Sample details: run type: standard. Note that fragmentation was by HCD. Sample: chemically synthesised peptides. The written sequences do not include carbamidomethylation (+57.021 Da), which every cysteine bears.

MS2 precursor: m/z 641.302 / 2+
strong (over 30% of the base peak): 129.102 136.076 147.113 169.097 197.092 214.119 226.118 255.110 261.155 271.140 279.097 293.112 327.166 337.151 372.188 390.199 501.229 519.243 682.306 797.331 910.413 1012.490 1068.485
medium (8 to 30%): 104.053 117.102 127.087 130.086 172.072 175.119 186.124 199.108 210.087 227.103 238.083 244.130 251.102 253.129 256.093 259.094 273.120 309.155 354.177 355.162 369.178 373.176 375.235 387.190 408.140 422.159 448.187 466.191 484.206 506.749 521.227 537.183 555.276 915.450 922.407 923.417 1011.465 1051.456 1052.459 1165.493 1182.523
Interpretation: VNGTLDYEENK, 99%
Formula: C54H84N14O22
Calculated monoisotopic mass: 1280.5885 Da
Explained intensity: 70%
Bond coverage: 10 of 10
Observed mass: 1280.589 Da
Order not fixed by the main ion series: none
Peak labels: 129.102 = y1-H2O; 130.086 = y1-NH3; 136.076 = immonium Y; 147.113 = y1; 172.072 = internal NG; 186.124 = a2; 197.092 = b2-NH3; 214.119 = b2; 244.130 = y2-NH3; 251.102 = internal DY-CO; 253.129 = b3-H2O; 255.110 = internal NGT-H2O; 259.094 = internal EE; 261.155 = y2; 271.140 = b3; 273.120 = internal NGT; 279.097 = internal DY; 293.112 = internal YE; 354.177 = b4-H2O; 355.162 = b4-NH3; 372.188 = b4; 373.176 = y3-NH3; 387.190 = internal GTLD; 390.199 = y3; 408.140 = internal DYE; 422.159 = internal YEE; 501.229 = y4-H2O; 519.243 = y4; 521.227 = internal LDYE; 537.183 = internal DYEE; 682.306 = y5; 797.331 = y6; 910.413 = y7; 1011.465 = y8; 1051.456 = y9-NH3; 1068.485 = y9; 1165.493 = y10-NH3; 1182.523 = y10